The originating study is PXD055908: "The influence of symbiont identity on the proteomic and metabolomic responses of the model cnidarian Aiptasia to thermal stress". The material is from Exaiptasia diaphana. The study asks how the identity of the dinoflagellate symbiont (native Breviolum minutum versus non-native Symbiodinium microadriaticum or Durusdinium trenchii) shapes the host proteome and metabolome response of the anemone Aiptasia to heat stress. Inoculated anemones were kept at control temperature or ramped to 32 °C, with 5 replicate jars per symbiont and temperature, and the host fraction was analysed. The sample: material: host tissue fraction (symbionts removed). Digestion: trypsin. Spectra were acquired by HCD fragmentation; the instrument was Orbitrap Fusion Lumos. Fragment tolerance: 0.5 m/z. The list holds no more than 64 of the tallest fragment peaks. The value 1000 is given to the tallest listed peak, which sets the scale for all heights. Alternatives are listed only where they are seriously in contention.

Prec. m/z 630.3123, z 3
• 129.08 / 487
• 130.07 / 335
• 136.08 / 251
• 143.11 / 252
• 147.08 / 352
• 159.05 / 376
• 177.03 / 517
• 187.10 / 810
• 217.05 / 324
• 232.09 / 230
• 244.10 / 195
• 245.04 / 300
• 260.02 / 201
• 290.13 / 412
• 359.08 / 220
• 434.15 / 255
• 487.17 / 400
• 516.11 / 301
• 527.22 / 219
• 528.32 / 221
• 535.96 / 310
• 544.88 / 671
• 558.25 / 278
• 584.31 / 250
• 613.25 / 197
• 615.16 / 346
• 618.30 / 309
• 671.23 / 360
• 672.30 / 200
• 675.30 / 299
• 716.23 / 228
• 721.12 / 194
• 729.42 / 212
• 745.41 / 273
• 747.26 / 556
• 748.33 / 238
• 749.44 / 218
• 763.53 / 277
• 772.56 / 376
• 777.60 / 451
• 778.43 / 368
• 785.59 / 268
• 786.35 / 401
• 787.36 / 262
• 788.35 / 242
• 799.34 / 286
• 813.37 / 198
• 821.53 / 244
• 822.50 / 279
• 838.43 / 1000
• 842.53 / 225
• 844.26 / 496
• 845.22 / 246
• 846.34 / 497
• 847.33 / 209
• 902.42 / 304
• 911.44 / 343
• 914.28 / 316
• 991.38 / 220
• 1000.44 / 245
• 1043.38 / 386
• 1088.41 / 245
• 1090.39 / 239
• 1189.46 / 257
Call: KENDALQDEVEALSAEK [confident, 99%]
Formula: C78H129N21O33; Cleavages seen: 10 of 16; Source protein: Uncharacterized protein (A0A913XQA7); Residues: 2560-2576; Order taken from the database: K1-D4, A12-L13, S14-E16
Explained peaks: 747.26 y7; 846.34 y8; 129.08 y1-H2O; 487.17 b4; 1043.38 b9; 671.23 b6; 147.08 y1; 914.28 b8; 618.30 y6; 799.34 b7; 558.25 b5; 434.15 y4; 1090.39 y10; 748.33 y7 13C; 847.33 y8 13C; 672.30 b6 13C; 244.10 b4^2